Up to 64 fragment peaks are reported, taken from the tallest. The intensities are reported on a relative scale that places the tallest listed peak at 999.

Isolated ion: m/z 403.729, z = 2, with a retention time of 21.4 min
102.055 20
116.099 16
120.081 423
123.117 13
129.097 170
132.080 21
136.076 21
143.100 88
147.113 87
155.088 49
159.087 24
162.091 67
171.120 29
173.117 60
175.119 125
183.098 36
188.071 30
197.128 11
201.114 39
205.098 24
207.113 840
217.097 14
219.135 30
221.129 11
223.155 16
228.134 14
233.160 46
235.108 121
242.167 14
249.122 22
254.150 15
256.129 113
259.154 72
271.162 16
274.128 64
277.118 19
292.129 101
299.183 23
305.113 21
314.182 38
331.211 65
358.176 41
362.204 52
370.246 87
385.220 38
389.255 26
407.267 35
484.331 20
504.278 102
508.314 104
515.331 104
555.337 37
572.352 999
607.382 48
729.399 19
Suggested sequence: SFGLAGVR (probable)
Elemental formula: C36H59N11O10; Explained intensity: 61%; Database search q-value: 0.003; Precursor neutral mass: 805.443 Da
Assigned peaks: 175.119 is y(1), 331.211 is y(3), 515.331 is y(5), 572.352 is y(6), 235.108 is b(2), 292.129 is b(3), 314.182 is y(3)-NH3, 385.220 is y(4)-NH3, 217.097 is b(2)-H2O, 207.113 is a(2), 205.098 is int. FG, 228.134 is int. AGV, 120.081 is immonium F

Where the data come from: The protease used was trypsin.